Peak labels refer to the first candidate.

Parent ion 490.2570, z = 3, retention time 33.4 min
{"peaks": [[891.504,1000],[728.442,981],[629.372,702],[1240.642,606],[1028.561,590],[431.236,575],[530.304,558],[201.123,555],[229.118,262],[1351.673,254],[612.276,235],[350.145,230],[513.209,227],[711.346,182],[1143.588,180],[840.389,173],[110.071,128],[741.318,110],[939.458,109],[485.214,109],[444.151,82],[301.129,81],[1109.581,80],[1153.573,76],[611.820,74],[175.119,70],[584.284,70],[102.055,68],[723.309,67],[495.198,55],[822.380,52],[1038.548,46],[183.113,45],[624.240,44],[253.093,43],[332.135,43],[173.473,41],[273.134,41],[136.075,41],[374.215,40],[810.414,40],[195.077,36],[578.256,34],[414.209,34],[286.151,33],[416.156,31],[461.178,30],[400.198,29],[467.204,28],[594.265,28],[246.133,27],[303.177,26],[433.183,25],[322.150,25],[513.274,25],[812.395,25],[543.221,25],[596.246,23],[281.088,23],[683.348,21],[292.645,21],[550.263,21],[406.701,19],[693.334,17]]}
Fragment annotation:
| m/z | ion |
|---|---|
| 175.119 | y1 +R |
| 303.177 | y2 +Q |
| 374.215 | y3 +A |
| 431.236 | y4 +G |
| 530.304 | y5 +V |
| 629.372 | y6 +V |
| 728.442 | y7 +V |
| 891.504 | y8 +Y |
| 1028.561 | y9 +H |
| 1143.588 | y10 +D |
| 1240.642 | y11 +P |
| 229.118 | b2 +VE |
| 578.256 | b5 +PDH |
| 741.318 | b6 +Y |
| 840.389 | b7 +V |
| 939.458 | b8 +V |
| 286.151 | y2-NH3 |
| 414.209 | y4-NH3 |
| 513.274 | y5-NH3 |
| 611.820 | y11-H2O^2 |
| 1351.673 | y12-H2O |
| 723.309 | b6-H2O |
| 822.380 | b7-H2O |
| 201.123 | a2 |
| 550.263 | a5 |
| 812.395 | a7 |
| 253.093 | int DH |
| 273.134 | int HY-CO |
| 301.129 | int HY |
| 350.145 | int PDH |
| 400.198 | int HYV |
| 416.156 | int DHY |
| 513.209 | int PDHY |
| 612.276 | int PDHYV |
| 711.346 | int PDHYVV |
| 102.055 | immonium E |
| 110.071 | immonium H |
| 136.075 | immonium Y |
Potential peptides:
* VEPDHYVVVGAQR [0.99]
PTMs: none | Formula: C65H101N19O20 | Theoretical neutral mass: 1467.7470 Da | Precursor mass error: +1.5 ppm | Share of listed intensity explained: 89% | Backbone bonds with an ion: 11 of 12 | Taxon: Homo sapiens | Observed mass: 1467.749 Da | Residues the ladder does not order: V1-E2

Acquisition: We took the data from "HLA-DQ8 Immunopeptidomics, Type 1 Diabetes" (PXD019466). The sample derives from Homo sapiens. The sample: material: B lymphoblastoid cells (EBV-transformed), HLA-DQ8 immunopurified peptides; extract: anti-HLA-DQ immunoaffinity, acid elution. Undigested sample; no protease applied. The instrument was Orbitrap Fusion.